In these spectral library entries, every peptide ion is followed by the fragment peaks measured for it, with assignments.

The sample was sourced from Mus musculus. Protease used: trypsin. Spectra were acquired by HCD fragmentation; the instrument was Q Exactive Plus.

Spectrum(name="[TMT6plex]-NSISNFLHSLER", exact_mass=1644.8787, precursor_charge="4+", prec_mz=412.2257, mz=np.array([110.071, 115.050, 120.081, 157.060, 173.128, 175.118, 179.617, 184.071, 185.055, 201.123, 202.081, 209.077, 225.097, 230.169, 234.123, 247.176, 248.180, 251.149, 262.117, 287.134, 289.206, 304.128, 304.160, 312.166, 321.171, 323.154, 338.181, 345.196, 349.149, 403.249, 417.244, 431.244, 435.752, 492.293, 504.276, 623.322, 631.358, 641.334, 754.416, 901.484]), intensity=np.array([393, 47, 336, 76, 76, 289, 68, 70, 40, 32, 280, 44, 79, 247, 135, 50, 999, 76, 44, 38, 229, 46, 38, 106, 188, 43, 34, 160, 83, 82, 61, 449, 35, 31, 346, 46, 36, 394, 128, 38]), assignment=["immonium H", "", "immonium F", "", "internal-SI-CO", "y1", "", "internal-SN-H2O", "", "internal-SI", "internal-SN", "", "internal-HS", "whole tag", "internal-NF-CO", "", "", "internal-LH", "internal-NF", "y2-NH3", "", "", "y2", "y5-H2O(2+)", "y5(2+)", "", "internal-LHS", "", "internal-SNF", "a2", "y3", "b2", "", "", "y4", "y5-H2O", "b4", "y5", "y6", "y7"])
Probability correct: 0.99

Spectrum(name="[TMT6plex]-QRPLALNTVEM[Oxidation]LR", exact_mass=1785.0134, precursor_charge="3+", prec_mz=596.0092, mz=np.array([110.071, 158.092, 159.091, 175.118, 183.148, 230.169, 248.180, 257.667, 271.175, 297.681, 358.227, 371.239, 384.257, 398.254, 440.799, 497.302, 500.281, 511.818, 540.327, 545.998, 548.345, 551.317, 553.334, 562.341, 564.889, 569.003, 574.677, 587.372, 597.877, 611.875, 676.396, 700.396, 707.437, 717.913, 778.475, 782.948, 783.450, 783.952, 814.439, 1208.700]), intensity=np.array([118, 78, 44, 330, 46, 224, 277, 79, 52, 110, 46, 96, 59, 57, 52, 124, 96, 117, 51, 74, 83, 97, 59, 168, 137, 51, 999, 137, 93, 105, 166, 65, 66, 46, 106, 75, 96, 111, 84, 61]), assignment=["", "y1-NH3", "", "y1", "", "whole tag", "", "b2(2+)", "y2-NH3", "b3-NH3(2+)", "b1", "y3-CH4SO", "", "b5(2+)", "", "b2-NH3", "y4-CH4SO", "b7(2+)", "", "", "", "", "b8-H2O(2+)", "b8(2+)", "", "", "prec-CH4SO(3+)", "", "", "b9(2+)", "b10(2+)", "y6-CH4SO", "b4-NH3", "", "b5-NH3", "", "", "", "y7-CH4SO", "y11-CH4SO"])
Probability correct: 0.99

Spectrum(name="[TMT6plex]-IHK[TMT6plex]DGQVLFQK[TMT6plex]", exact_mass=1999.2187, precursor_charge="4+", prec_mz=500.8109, mz=np.array([101.071, 110.071, 120.081, 165.102, 175.118, 226.662, 230.169, 240.659, 243.664, 244.156, 248.180, 315.258, 318.203, 336.217, 337.210, 342.885, 343.253, 370.564, 376.274, 379.896, 397.912, 403.587, 419.287, 476.801, 483.337, 487.305, 504.332, 505.309, 513.825, 555.343, 568.838, 569.341, 570.381, 574.375, 604.877, 618.874, 651.400, 661.421, 675.415, 764.483]), intensity=np.array([45, 90, 485, 40, 82, 46, 475, 74, 47, 63, 619, 58, 126, 49, 129, 329, 110, 284, 500, 350, 57, 58, 64, 327, 81, 166, 370, 287, 122, 353, 51, 999, 45, 63, 195, 298, 414, 40, 74, 48]), assignment=["immonium Q", "immonium H", "immonium F", "", "", "", "whole tag", "b2(2+)", "", "y2-NH3(2+)", "", "a1", "b4(3+)", "", "b5(3+)", "", "b1", "", "y1", "b6(3+)", "", "", "b3(2+)", "b4(2+)", "", "y2-NH3", "y2", "b5(2+)", "", "", "", "b6(2+)", "", "", "", "b7(2+)", "y3", "", "b8(2+)", "y4"])
Probability correct: 0.99

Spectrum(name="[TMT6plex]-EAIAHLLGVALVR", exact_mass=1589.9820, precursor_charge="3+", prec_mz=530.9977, mz=np.array([110.071, 123.041, 137.057, 175.118, 181.082, 197.077, 199.180, 211.093, 223.154, 228.133, 230.169, 239.088, 239.124, 239.160, 248.179, 251.149, 255.119, 257.159, 313.222, 315.176, 341.216, 359.211, 362.219, 376.216, 426.304, 430.247, 432.758, 458.306, 515.337, 543.331, 557.374, 578.843, 586.372, 614.362, 625.700, 655.715, 656.385, 727.479, 751.427, 840.563]), intensity=np.array([999, 70, 28, 137, 47, 50, 28, 37, 39, 85, 71, 47, 41, 28, 245, 28, 35, 37, 38, 140, 66, 62, 146, 385, 28, 159, 67, 57, 47, 250, 36, 35, 33, 663, 58, 46, 27, 318, 61, 118]), assignment=["immonium H", "", "", "y1", "", "", "", "", "internal-HL-CO", "internal-GVA", "whole tag", "", "", "", "", "internal-HL", "", "y2-NH3", "", "", "internal-LGVA", "b1", "", "b5(2+)", "", "b2", "b6(2+)", "y4", "a3", "b3", "y5", "", "a4", "b4", "", "", "", "y7", "b5", "y8"])
Probability correct: 0.99

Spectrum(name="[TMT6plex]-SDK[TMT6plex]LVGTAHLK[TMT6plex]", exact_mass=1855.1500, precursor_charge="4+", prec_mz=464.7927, mz=np.array([110.071, 120.080, 136.075, 159.091, 173.149, 175.118, 188.159, 209.102, 223.155, 230.169, 248.180, 251.149, 313.711, 376.274, 395.245, 432.227, 437.790, 451.787, 487.323, 489.358, 501.321, 519.321, 529.331, 529.831, 558.340, 566.357, 567.016, 567.682, 571.350, 579.859, 580.356, 583.368, 593.861, 601.877, 606.868, 615.873, 617.901, 618.885, 619.385, 626.416]), intensity=np.array([999, 52, 50, 39, 35, 75, 33, 46, 35, 447, 65, 40, 169, 550, 134, 74, 79, 176, 37, 559, 138, 32, 35, 241, 84, 200, 36, 48, 167, 72, 258, 38, 49, 158, 94, 323, 76, 110, 143, 72]), assignment=["immonium H", "", "", "", "", "", "", "internal-AH", "internal-HL-CO", "whole tag", "", "internal-HL", "y3(2+)", "y1", "b3(2+)", "b2", "", "b4(2+)", "", "y2", "b5(2+)", "", "", "b6(2+)", "", "", "", "", "b7-H2O(2+)", "", "b7(2+)", "", "", "", "b8-H2O(2+)", "b8(2+)", "", "", "prec(3+)", "y3"])
Probability correct: 0.99